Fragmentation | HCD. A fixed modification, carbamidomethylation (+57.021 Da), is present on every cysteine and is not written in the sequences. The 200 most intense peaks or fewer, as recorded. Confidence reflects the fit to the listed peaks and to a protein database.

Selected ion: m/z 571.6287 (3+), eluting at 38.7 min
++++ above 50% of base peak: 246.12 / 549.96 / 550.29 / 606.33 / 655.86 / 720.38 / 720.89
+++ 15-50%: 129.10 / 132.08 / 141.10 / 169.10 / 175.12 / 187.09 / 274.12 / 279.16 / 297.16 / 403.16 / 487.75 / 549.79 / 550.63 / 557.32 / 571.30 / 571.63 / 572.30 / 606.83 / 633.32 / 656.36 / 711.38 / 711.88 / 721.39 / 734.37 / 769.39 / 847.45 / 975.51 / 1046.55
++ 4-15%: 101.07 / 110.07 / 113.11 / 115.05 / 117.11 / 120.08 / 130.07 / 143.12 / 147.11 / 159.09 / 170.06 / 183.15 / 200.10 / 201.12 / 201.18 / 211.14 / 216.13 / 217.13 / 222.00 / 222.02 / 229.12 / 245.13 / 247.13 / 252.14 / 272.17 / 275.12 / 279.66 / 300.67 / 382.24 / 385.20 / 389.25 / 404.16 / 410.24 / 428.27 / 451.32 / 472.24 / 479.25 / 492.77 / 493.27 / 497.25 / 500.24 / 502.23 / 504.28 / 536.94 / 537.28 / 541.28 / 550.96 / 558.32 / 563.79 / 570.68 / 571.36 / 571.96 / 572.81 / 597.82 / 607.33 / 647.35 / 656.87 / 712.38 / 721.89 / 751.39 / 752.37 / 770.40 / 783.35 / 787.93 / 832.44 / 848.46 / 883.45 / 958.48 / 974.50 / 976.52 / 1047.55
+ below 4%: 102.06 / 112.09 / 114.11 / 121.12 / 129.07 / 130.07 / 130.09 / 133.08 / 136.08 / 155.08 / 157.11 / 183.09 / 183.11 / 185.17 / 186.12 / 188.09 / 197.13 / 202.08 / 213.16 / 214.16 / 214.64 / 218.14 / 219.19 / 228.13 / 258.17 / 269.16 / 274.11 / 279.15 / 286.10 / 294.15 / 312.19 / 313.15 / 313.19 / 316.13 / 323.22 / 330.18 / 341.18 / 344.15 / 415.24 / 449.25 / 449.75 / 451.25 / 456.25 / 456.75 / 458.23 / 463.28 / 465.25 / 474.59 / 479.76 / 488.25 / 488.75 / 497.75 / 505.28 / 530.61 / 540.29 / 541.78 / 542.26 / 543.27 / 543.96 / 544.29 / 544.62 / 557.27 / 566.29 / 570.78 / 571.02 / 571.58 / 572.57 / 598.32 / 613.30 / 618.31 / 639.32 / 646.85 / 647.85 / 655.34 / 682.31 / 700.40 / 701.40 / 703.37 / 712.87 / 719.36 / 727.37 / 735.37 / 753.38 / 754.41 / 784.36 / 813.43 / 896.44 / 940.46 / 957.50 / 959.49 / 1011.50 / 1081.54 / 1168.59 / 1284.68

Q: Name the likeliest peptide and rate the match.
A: SWEVINSKPDERPR (99%)

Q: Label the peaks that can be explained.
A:
y1: 175.12
y2: 272.17
y3: 428.27
y3^2+: 214.64
y4: 557.32
y4^2+: 279.16
y6: 769.39
y6^2+: 385.20
y7^2+: 449.25
y8^2+: 492.77
y9^2+: 549.79
y10^2+: 606.33
y11^2+: 655.86
y12^2+: 720.38
y13^2+: 813.43
b2: 274.12
b3: 403.16
b4: 502.23
y1-H2O: 157.11
y4-NH3: 540.29
y6-H2O: 751.39
y6-NH3: 752.37
y9-NH3: 1081.54
y9-NH3^2+: 541.28
y10-NH3^2+: 597.82
y11-H2O^2+: 646.85
y11-NH3^2+: 647.35
y12-H2O^2+: 711.38
y12-NH3^2+: 711.88
a2: 246.12
precursor^3+: 571.63
int(VI-CO): 185.17
int(EV-CO): 201.12
int(NS): 202.08
int(VI): 213.16
int(SK): 216.13
int(IN): 228.13
int(EV): 229.12
int(SKP): 313.19
int(WE): 316.13
int(NSK): 330.18
int(KPD): 341.18
int(EVIN): 456.25
imm E: 102.06
imm R-NH3: 112.09
imm W: 159.09
a2 isotope: 247.13
b2 isotope: 275.12
y4^2+ isotope: 279.66
b3 isotope: 404.16
y7^2+ isotope: 449.75
y8^2+ isotope: 493.27
y9-NH3^2+ isotope: 541.78
y4 isotope: 558.32
precursor^3+ isotope: 571.96
y10-NH3^2+ isotope: 598.32
y10^2+ isotope: 606.83
y10^2+ 2nd isotope: 607.33
y11-NH3^2+ isotope: 647.85
y11^2+ isotope: 656.36
y11^2+ 2nd isotope: 656.87
y12-NH3^2+ isotope: 712.38
y12-NH3^2+ 2nd isotope: 712.87
y12^2+ isotope: 720.89
y12^2+ 2nd isotope: 721.39
y12^2+ 3rd isotope: 721.89
y6-NH3 isotope: 753.38
y6 isotope: 770.40
Apparently also in the isolation window: PAQLTEDITR, 2+, precursor 572.30. Ions: b2 169.10, b3 297.16, y3 389.25, b4 410.24, y4 504.28, y5 633.32, y6 734.37, y7 847.45, y8 975.51, y9 1046.55